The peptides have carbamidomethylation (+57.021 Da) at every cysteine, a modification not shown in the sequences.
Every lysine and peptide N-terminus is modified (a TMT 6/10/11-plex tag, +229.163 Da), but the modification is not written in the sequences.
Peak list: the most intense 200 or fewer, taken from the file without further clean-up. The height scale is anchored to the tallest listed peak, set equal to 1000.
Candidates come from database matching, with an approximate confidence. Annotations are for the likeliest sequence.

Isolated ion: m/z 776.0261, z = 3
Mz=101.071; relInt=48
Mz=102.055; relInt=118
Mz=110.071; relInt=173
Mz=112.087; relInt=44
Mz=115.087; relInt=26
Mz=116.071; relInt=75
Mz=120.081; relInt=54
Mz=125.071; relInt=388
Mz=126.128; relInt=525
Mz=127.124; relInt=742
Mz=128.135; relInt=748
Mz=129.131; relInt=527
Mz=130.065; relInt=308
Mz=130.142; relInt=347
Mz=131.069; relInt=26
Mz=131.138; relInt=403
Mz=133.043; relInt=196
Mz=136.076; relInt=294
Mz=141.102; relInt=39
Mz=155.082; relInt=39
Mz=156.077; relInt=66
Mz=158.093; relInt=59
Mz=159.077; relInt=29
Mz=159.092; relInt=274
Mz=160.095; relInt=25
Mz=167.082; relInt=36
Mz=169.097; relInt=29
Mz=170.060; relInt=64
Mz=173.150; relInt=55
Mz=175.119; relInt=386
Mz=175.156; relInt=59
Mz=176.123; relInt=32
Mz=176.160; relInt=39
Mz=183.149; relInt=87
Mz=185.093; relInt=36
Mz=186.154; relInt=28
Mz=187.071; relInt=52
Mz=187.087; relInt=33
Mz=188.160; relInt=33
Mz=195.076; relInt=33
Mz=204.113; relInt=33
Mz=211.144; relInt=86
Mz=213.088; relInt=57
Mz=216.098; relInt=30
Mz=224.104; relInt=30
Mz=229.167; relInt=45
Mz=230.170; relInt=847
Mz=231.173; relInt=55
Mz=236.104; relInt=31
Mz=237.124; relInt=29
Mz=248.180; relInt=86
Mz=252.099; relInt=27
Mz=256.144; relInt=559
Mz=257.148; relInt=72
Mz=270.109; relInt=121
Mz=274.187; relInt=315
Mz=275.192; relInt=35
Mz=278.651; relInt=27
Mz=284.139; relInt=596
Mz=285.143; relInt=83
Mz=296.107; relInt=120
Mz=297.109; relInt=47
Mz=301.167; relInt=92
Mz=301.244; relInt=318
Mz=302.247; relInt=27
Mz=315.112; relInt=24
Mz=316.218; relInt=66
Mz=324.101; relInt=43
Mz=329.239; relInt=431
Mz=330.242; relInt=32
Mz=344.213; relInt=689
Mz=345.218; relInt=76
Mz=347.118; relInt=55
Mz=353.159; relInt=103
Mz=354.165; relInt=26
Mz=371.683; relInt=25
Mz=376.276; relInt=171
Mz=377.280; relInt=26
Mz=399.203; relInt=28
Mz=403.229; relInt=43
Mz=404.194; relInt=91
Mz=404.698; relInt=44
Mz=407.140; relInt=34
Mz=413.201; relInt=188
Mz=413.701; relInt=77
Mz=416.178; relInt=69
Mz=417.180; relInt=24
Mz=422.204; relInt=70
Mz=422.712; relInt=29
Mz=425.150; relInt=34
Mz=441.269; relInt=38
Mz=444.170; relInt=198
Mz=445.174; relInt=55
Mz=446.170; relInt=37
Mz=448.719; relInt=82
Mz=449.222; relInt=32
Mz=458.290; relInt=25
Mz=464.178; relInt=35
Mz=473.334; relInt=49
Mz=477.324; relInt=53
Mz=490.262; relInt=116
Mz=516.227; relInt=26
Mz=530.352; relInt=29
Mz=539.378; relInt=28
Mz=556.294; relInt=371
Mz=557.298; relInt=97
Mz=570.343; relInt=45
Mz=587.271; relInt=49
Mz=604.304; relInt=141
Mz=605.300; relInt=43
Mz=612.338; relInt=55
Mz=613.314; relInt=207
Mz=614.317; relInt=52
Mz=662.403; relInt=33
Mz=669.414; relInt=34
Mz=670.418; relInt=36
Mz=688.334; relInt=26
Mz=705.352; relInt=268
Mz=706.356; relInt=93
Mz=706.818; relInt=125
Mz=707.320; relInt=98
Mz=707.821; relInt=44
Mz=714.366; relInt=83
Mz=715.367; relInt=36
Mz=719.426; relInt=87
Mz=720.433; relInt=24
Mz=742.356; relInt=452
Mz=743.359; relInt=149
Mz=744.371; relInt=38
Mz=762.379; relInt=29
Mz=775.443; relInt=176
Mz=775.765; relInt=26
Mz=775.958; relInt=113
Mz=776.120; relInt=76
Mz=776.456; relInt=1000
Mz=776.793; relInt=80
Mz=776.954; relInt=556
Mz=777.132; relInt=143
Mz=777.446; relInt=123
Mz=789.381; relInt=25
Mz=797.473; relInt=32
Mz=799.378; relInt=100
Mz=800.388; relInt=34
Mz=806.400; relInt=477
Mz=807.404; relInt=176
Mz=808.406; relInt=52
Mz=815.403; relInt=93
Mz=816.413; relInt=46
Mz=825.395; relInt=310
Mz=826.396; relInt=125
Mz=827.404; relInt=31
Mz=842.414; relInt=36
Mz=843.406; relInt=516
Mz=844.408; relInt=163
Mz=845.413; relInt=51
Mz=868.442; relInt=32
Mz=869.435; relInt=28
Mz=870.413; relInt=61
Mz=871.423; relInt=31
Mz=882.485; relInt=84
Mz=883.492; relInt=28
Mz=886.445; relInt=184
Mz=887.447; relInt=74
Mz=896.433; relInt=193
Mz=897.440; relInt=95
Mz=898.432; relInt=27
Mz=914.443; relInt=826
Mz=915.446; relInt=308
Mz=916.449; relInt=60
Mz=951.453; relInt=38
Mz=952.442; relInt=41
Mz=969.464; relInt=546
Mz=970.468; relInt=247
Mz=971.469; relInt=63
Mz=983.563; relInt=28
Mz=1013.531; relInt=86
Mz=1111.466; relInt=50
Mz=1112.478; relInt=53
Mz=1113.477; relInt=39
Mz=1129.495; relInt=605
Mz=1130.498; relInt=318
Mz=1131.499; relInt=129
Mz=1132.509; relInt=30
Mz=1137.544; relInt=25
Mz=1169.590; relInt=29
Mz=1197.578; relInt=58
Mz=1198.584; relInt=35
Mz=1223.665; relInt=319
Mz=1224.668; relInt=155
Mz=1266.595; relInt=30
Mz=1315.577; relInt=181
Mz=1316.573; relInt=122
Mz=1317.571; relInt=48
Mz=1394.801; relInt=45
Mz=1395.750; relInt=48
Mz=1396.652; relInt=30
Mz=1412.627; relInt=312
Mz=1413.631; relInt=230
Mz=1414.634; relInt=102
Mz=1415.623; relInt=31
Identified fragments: 175.119 [y1] | 274.187 [y2] | 403.229 [y3] | 490.262 [y4] | 604.304 [y5] | 705.352 [y6] | 806.400 [y7] | 969.464 [y8] | 1129.495 [y9] | 1315.577 [y10] | 1412.627 [y11] | 706.818 [y11++] | 344.213 [b1] | 441.269 [b2] | 556.294 [b3] | 613.314 [b4] | 742.356 [b5] | 843.406 [b6] | 914.443 [b7] | 1197.578 [b9] | 158.093 [y1-NH3] | 237.124 [y4-NH3++] | 789.381 [y7-NH3] | 951.453 [y8-H2O] | 952.442 [y8-NH3] | 1112.478 [y9-NH3] | 825.395 [b6-H2O] | 896.433 [b7-H2O] | 316.218 [a1] | 714.366 [a5] | 886.445 [a7] | 141.102 [int AP-CO] | 159.077 [int GE-CO] | 169.097 [int AP] | 185.093 [int PD-CO] | 187.071 [int GE] | 213.088 [int PD] | 216.098 [int TN] | 256.144 [int PW-CO] | 270.109 [int PDG] | 284.139 [int PW] | 296.107 [int CY-CO] | 324.101 [int CY] | 347.118 [int WC] | 407.140 [int CYT-H2O] | 425.150 [int CYT] | 444.170 [int PWC] | 102.055 [immonium E] | 112.087 [immonium R-NH3] | 133.043 [immonium C(cam)] | 136.076 [immonium Y] | 159.092 [immonium W] | 230.170 [intact tag] | 126.128 [tag reporter] | 127.124 [tag reporter] | 128.135 [tag reporter] | 129.131 [tag reporter] | 130.142 [tag reporter] | 131.138 [tag reporter] | 160.095 [immonium W iso1] | 176.123 [y1 iso1] | 231.173 [intact tag iso1] | 257.148 [int PW-CO iso1] | 275.192 [y2 iso1] | 285.143 [int PW iso1] | 297.109 [int CY-CO iso1] | 345.218 [b1 iso1] | 445.174 [int PWC iso1] | 557.298 [b3 iso1] | 614.317 [b4 iso1] | 706.356 [y6 iso1] | 707.320 [y11++ iso1] | 707.821 [y11++ iso2] | 715.367 [a5 iso1] | 743.359 [b5 iso1] | 807.404 [y7 iso1] | 808.406 [y7 iso2] | 826.396 [b6-H2O iso1] | 827.404 [b6-H2O iso2] | 844.408 [b6 iso1] | 845.413 [b6 iso2] | 887.447 [a7 iso1] | 897.440 [b7-H2O iso1] | 915.446 [b7 iso1] | 916.449 [b7 iso2] | 970.468 [y8 iso1] | 971.469 [y8 iso2] | 1113.477 [y9-NH3 iso1] | 1130.498 [y9 iso1] | 1131.499 [y9 iso2] | 1132.509 [y9 iso3] | 1198.584 [b9 iso1] | 1316.573 [y10 iso1] | 1317.571 [y10 iso2] | 1413.631 [y11 iso1] | 1414.634 [y11 iso2]
Likeliest peptide: NPDGETAPWCYTTNSEVR (0.99)
Precursor error: +1.3 ppm
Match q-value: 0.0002

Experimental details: Organism: Canis lupus. The sample: material: serum. The digestion used trypsin. The mass spectrometer was Q Exactive.